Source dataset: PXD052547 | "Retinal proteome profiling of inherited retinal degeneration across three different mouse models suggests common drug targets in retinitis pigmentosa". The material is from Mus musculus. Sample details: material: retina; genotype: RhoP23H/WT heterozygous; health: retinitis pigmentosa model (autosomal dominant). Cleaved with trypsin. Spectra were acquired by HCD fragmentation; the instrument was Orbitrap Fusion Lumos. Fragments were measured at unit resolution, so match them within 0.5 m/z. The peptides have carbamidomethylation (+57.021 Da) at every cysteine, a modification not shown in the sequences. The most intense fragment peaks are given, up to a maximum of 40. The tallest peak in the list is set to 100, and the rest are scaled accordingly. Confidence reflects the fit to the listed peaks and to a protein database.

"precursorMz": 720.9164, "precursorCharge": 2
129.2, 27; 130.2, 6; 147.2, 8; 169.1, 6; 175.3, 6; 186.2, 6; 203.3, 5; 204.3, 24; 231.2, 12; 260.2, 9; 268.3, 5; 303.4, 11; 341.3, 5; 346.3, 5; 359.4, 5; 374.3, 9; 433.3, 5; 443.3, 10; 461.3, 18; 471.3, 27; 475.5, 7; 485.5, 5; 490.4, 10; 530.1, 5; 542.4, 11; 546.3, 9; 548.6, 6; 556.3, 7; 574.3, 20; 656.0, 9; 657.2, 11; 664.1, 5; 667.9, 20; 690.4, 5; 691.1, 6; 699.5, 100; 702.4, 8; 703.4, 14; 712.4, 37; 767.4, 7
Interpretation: KSSATVGPK[+43.0058]APAVGK
Match probability: 0.80
Ions assigned:
y1 147.2
y2 204.3
y5 471.3
y6 542.4
y14(2+) 657.2
b5 475.5
b6 574.3
y1-18 129.2
y2-18 186.2
b6-18 556.3
a4 346.3
a6 546.3
y3 or b3 303.4
b4 or y4 374.3
precursor-18(2+) 712.4